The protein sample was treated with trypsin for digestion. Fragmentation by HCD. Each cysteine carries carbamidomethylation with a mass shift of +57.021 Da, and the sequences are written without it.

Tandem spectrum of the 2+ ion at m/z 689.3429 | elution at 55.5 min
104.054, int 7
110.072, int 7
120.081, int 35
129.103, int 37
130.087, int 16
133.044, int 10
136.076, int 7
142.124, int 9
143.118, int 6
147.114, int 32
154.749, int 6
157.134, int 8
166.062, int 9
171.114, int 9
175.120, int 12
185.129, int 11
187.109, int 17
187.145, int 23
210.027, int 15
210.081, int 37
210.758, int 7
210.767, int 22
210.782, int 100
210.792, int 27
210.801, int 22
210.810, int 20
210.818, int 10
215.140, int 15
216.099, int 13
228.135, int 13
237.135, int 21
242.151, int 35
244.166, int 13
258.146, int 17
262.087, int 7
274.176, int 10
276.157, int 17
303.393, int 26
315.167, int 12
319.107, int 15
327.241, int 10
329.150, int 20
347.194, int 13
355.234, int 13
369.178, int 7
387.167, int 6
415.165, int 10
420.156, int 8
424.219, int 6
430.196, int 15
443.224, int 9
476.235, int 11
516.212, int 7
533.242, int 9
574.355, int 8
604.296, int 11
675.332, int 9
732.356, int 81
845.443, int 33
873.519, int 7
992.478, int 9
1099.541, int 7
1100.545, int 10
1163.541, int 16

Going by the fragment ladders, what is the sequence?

The 2+ precursor at m/z 689.3429 corresponds to a neutral mass of 1376.671 Da.

y series | from C-terminus | start H2O + H+ (19.018):
y1 147.114: +128.096 = K
y2 276.157: +129.043 = E
y3 347.194: +71.037 = A
y4 476.235: +129.041 = E
y5 604.296: +128.061 = Q
y6 675.332: +71.036 = A
y7 732.356: +57.024 = G
y8 845.443: +113.087 = L/I
y9 992.478: +147.035 = M(+15.99)
y11 1163.541: +171.063 = a gap that could be G + N
Interval from the last y ion to the full peptide (MH+): 214.14 = a gap that could be L/I + T

Here is the b series, read from the N-terminus and starting from a proton (1.007):
b2 215.140: +214.133 = a gap that could be L/I + T
b 533.242: +318.102 = a stretch of undetermined residues

Together the steps give <gap 214.133><gap 171.063>M(ox)LGAQEAEK, with each open stretch written as its mass. Leu and Ile weigh the same, so both are written L.

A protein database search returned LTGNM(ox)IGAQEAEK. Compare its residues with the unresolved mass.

Gap 214.133 -> LT (214.132)
Gap 171.063 -> GN (171.064)
Its calculated mass is 1376.661 Da, and the precursor gives 1376.671.

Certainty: confident
Fragment ions: 104.054 = M immonium | 129.103 = y1-H2O | 130.087 = y1-NH3 | 147.114 = y1 | 187.145 = a2 | 215.140 = b2 | 242.151 = internal IGA | 244.166 = a3 | 258.146 = y2-H2O | 276.157 = y2 | 319.107 = internal GNM(ox) | 347.194 = y3 | 369.178 = b4-NH3 | 420.156 = internal TGNM(ox) | 476.235 = y4 | 516.212 = b5-NH3 | 533.242 = b5 | 604.296 = y5 | 675.332 = y6 | 732.356 = y7 | 845.443 = y8 | 992.478 = y9 | 1099.541 = y11-CH4SO | 1163.541 = y11